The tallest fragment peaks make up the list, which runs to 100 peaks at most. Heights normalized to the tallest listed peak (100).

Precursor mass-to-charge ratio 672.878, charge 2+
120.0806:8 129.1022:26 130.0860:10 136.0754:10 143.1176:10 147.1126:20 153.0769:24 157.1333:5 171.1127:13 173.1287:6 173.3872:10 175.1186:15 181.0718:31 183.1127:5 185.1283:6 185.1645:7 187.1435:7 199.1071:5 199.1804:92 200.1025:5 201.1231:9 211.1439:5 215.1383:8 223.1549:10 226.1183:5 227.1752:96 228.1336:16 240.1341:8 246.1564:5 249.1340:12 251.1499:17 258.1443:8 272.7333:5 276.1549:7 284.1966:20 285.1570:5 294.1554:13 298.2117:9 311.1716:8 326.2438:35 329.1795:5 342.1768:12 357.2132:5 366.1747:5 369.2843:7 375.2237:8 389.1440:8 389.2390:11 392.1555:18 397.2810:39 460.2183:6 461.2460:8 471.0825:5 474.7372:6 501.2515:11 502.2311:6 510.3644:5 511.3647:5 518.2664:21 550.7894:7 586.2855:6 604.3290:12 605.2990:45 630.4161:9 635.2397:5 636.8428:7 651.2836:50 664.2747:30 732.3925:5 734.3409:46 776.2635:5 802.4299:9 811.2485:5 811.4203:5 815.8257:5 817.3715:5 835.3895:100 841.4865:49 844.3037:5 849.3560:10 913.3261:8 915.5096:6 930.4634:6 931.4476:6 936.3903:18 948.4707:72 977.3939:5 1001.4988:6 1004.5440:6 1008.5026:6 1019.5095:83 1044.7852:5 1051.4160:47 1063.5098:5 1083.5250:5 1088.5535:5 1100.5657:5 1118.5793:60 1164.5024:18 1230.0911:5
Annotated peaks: 143.1176 [int(VA-28)], 157.1333 [int(AL-28)], 171.1127 [int(VA)], 175.1186 [y1], 185.1283 [int(AL)], 187.1435 [int(LT-28)], 199.1804 [a2], 215.1383 [int(LT)], 227.1752 [b2], 246.1564 [y2], 284.1966 [int(IVA)], 326.2438 [b3], 369.2843 [a4], 397.2810 [b4], 461.2460 [y4], 474.7372 [y9^2], 510.3644 [b5], 518.2664 [y5], 550.7894 [y11-18^2], 605.2990 [y6], 734.3409 [y7], 817.3715 [y8-18], 835.3895 [y8], 930.4634 [y9-18], 931.4476 [y9-17], 948.4707 [y9], 1001.4988 [y10-18], 1019.5095 [y10], 1100.5657 [y11-18], 1118.5793 [y11]
Candidate: LIVALTESGNTAR 0.99
Modifications: none | Elemental formula: C57H101N17O20 | Calculated mass: 1343.7409 Da | Explained intensity: 52% | Bonds covered: 10 of 12 | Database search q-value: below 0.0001 | Measured neutral mass: 1343.741 Da | Order not fixed by the main ion series: N10-T11

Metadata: Cleaved with trypsin. Acquisition details: instrument Orbitrap Fusion, fragmentation HCD.